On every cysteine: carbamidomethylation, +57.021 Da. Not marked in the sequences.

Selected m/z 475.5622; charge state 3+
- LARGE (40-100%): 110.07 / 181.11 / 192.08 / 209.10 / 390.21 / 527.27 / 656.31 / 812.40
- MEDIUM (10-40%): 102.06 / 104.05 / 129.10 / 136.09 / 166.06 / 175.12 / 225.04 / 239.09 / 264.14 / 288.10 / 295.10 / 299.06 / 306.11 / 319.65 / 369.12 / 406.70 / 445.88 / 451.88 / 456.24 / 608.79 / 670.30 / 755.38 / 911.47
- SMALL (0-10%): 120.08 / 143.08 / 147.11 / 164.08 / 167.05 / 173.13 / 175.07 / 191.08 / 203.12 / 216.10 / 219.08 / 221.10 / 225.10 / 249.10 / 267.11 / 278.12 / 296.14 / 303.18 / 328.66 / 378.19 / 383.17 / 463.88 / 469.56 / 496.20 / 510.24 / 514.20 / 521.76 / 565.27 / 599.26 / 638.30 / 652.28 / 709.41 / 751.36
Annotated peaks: 175.12 -> y1 | 303.18 -> y2 | 390.21 -> y3 | 527.27 -> y4 | 264.14 -> y4^2 | 656.31 -> y5 | 328.66 -> y5^2 | 755.38 -> y6 | 378.19 -> y6^2 | 812.40 -> y7 | 406.70 -> y7^2 | 911.47 -> y8 | 456.24 -> y8^2 | 521.76 -> y9^2 | 565.27 -> y10^2 | 608.79 -> y11^2 | 451.88 -> y12^3 | 209.10 -> b2 | 296.14 -> b3 | 383.17 -> b4 | 514.20 -> b5 | 670.30 -> b7 | 510.24 -> y4-NH3 | 638.30 -> y5-H2O | 319.65 -> y5-H2O^2 | 278.12 -> b3-H2O | 496.20 -> b5-H2O | 652.28 -> b7-H2O | 181.11 -> a2 | 469.56 -> p-H2O^3 | 175.07 -> internal SS | 191.08 -> internal SM-CO | 216.10 -> internal SQ | 219.08 -> internal SM | 225.10 -> internal HS | 249.10 -> internal EH-H2O | 267.11 -> internal EH | 288.10 -> internal SSM-H2O | 306.11 -> internal SSM | 102.06 -> imm(E) | 104.05 -> imm(M) | 110.07 -> imm(H)
Putative peptide: AHSSMVGVEHSQR (99%)
PTMs: none; Chemical formula: C57H93N21O20S; Calculated mass: 1423.6626 Da; Mass error: +1.5 ppm; Share of listed intensity explained: 76%; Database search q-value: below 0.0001; Precursor neutral mass: 1423.665 Da

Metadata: The proteins were cleaved with trypsin. Frag. method: HCD.